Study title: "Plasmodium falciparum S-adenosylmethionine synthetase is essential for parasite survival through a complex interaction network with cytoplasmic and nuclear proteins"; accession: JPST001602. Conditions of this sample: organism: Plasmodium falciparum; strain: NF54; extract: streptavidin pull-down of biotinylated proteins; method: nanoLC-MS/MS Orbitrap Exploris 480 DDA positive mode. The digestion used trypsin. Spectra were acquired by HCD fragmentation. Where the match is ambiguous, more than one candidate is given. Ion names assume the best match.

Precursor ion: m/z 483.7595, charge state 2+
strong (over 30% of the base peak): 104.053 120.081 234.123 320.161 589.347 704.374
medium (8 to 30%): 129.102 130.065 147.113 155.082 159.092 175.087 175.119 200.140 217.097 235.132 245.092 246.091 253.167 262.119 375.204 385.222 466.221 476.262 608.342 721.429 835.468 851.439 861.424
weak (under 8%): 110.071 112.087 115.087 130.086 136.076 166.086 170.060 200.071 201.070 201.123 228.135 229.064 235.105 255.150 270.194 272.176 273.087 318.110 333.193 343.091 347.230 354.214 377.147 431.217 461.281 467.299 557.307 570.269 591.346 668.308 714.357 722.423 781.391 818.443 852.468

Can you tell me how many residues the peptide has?
8 residues in total.

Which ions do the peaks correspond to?
imm M 104.053, imm F 120.081, y1-H2O+ 129.102, y1-NH3+ 130.086, y1+ 147.113, b2-NH3+ 229.064, b2+ 246.091, y3+ 347.230, int(NLF) 375.204, y5+ 608.342, y6+ 721.429, y7-NH3+ 818.443, y7+ 835.468

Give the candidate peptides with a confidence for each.
MNLFNISK
Match confidence: 0.99

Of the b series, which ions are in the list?
b2.

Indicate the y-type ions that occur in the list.
y1, y3, y5, y6 and y7.

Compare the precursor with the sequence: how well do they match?
That is an error of +4.1 ppm, since the calculated m/z is 483.7575.

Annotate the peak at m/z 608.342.
m/z 608.342: y5+, the last 5 residues (FNISK), charge 1+.